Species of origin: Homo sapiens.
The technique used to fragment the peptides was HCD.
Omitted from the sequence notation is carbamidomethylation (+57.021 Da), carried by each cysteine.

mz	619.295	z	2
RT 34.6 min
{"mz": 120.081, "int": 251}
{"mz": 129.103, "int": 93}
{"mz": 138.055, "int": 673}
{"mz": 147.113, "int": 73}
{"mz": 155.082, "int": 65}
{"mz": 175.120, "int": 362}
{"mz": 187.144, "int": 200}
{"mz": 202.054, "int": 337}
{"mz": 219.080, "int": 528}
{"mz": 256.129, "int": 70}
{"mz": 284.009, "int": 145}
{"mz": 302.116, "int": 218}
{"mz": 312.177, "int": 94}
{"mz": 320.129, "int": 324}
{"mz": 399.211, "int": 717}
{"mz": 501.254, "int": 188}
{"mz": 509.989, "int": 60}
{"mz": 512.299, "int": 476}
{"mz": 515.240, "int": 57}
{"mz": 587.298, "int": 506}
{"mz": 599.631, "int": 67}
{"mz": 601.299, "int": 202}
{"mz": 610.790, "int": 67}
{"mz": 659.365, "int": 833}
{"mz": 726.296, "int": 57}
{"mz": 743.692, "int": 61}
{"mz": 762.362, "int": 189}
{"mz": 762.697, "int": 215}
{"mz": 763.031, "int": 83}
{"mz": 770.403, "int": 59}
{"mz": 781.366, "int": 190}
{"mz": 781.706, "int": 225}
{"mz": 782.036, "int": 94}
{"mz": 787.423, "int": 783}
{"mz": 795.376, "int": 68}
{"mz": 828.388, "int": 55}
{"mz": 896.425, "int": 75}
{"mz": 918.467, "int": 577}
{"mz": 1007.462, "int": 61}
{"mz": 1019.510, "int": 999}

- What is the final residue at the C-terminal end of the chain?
  R, arginine.

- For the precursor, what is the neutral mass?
  1236.575 Da, found by subtracting 1.00728 from the m/z and multiplying the difference by 2.

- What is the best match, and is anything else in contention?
  AM(+15.99)TMQFISHR
Confidence: 99%

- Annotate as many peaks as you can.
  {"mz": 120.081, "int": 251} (imm F)
{"mz": 129.103, "int": 93} (unassigned)
{"mz": 138.055, "int": 673} (unassigned)
{"mz": 147.113, "int": 73} (unassigned)
{"mz": 155.082, "int": 65} (b2-CH4SO)
{"mz": 175.120, "int": 362} (y1)
{"mz": 187.144, "int": 200} (unassigned)
{"mz": 202.054, "int": 337} (unassigned)
{"mz": 219.080, "int": 528} (b2)
{"mz": 256.129, "int": 70} (b3-CH4SO)
{"mz": 284.009, "int": 145} (unassigned)
{"mz": 302.116, "int": 218} (b3-H2O)
{"mz": 312.177, "int": 94} (y2)
{"mz": 320.129, "int": 324} (b3)
{"mz": 399.211, "int": 717} (y3)
{"mz": 501.254, "int": 188} (y8-H2O++)
{"mz": 509.989, "int": 60} (unassigned)
{"mz": 512.299, "int": 476} (y4)
{"mz": 515.240, "int": 57} (unassigned)
{"mz": 587.298, "int": 506} (prec-CH4SO++)
{"mz": 599.631, "int": 67} (unassigned)
{"mz": 601.299, "int": 202} (unassigned)
{"mz": 610.790, "int": 67} (unassigned)
{"mz": 659.365, "int": 833} (y5)
{"mz": 726.296, "int": 57} (b6)
{"mz": 743.692, "int": 61} (unassigned)
{"mz": 762.362, "int": 189} (unassigned)
{"mz": 762.697, "int": 215} (unassigned)
{"mz": 763.031, "int": 83} (unassigned)
{"mz": 770.403, "int": 59} (y6-NH3)
{"mz": 781.366, "int": 190} (unassigned)
{"mz": 781.706, "int": 225} (unassigned)
{"mz": 782.036, "int": 94} (unassigned)
{"mz": 787.423, "int": 783} (y6)
{"mz": 795.376, "int": 68} (unassigned)
{"mz": 828.388, "int": 55} (unassigned)
{"mz": 896.425, "int": 75} (unassigned)
{"mz": 918.467, "int": 577} (y7)
{"mz": 1007.462, "int": 61} (unassigned)
{"mz": 1019.510, "int": 999} (y8)

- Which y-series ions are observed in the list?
  y1, y2, y3, y4, y5, y6, y7 and y8.

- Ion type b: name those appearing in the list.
  b2, b3 and b6.

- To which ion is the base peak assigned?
  It is y8 at m/z 1019.510: the last 8 residues (TMQFISHR), charge 1+.

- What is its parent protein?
  GTP-binding protein Rit1 (RIT1, Q92963), residues 36 to 45.